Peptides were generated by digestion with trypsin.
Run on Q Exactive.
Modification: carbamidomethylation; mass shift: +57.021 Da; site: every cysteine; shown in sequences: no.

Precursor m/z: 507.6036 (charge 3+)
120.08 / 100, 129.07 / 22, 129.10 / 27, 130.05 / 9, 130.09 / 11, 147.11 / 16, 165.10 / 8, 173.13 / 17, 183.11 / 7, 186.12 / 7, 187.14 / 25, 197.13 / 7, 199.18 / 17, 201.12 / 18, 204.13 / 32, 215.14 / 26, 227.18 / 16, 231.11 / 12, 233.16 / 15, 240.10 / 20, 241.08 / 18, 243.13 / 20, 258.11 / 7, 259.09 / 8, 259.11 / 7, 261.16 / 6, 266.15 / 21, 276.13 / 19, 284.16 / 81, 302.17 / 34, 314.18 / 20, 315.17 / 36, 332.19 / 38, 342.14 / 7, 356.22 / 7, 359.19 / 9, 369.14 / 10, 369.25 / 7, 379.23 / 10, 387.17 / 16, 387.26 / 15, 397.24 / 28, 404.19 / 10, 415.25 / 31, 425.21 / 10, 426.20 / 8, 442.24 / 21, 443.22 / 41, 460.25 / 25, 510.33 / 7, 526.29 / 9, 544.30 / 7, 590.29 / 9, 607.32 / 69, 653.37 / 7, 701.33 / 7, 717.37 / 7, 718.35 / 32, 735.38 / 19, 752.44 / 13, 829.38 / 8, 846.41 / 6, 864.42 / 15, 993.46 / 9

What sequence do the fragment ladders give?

Charge 3+ and m/z 507.6036 put the neutral mass of the precursor at 1519.789 Da.

y ladder as read from the C-terminus, with water plus a proton (19.018) as the base:
y1 147.11: +128.09 = K
y2 204.13: +57.02 = G
y3 332.19: +128.06 = Q
y4 460.25: +128.06 = Q
y5 607.32: +147.07 = F
y6 735.38: +128.06 = Q
y7 864.42: +129.04 = E
y8 993.46: +129.04 = E
The whole peptide (MH+) lies 527.34 above the last y ion, matching a gap, not read here

b ions in order from the N-terminus, measured from a proton (1.007):
b2 201.12: +200.11 = possibly L/I + S, or T + V
b3 302.17: +101.05 = T
b4 415.25: +113.08 = L/I

From b 415.25, y 993.46 and the neutral mass: 113.09 = L/I

Reading, N- to C-terminus: [200.11 Da]TLLEEQFQQGK (unresolved stretches are given as masses). Any L could be I.

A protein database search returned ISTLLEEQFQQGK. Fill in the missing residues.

IS weighs 200.116, for the gap of 200.11.
Total: 1519.788 Da calculated, 1519.789 Da from the precursor.

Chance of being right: 0.99
Ions assigned: 120.08 = Imm-F, 129.10 = y1-H2O+, 130.09 = y1-NH3+, 147.11 = y1+, 173.13 = a2+, 183.11 = b2-H2O+, 186.12 = y2-H2O+, 187.14 = internal TL-CO, 197.13 = internal TL-H2O, 199.18 = internal LL-CO, 201.12 = b2+, 204.13 = y2+, 215.14 = internal TL, 227.18 = internal LL, 240.10 = internal EQ-H2O, 241.08 = internal EE-H2O, 243.13 = internal LE, 258.11 = internal EQ, 259.09 = internal EE, 276.13 = internal QF, 284.16 = b3-H2O+, 302.17 = b3+, 314.18 = y3-H2O+, 315.17 = y3-NH3+, 332.19 = y3+, 356.22 = internal LLE, 387.26 = a4+, 397.24 = b4-H2O+, 404.19 = internal QFQ, 415.25 = b4+, 442.24 = y4-H2O+, 443.22 = y4-NH3+, 460.25 = y4+, 510.33 = b5-H2O+, 590.29 = y5-NH3+, 607.32 = y5+, 718.35 = y6-NH3+, 735.38 = y6+, 846.41 = y7-H2O+, 864.42 = y7+, 993.46 = y8+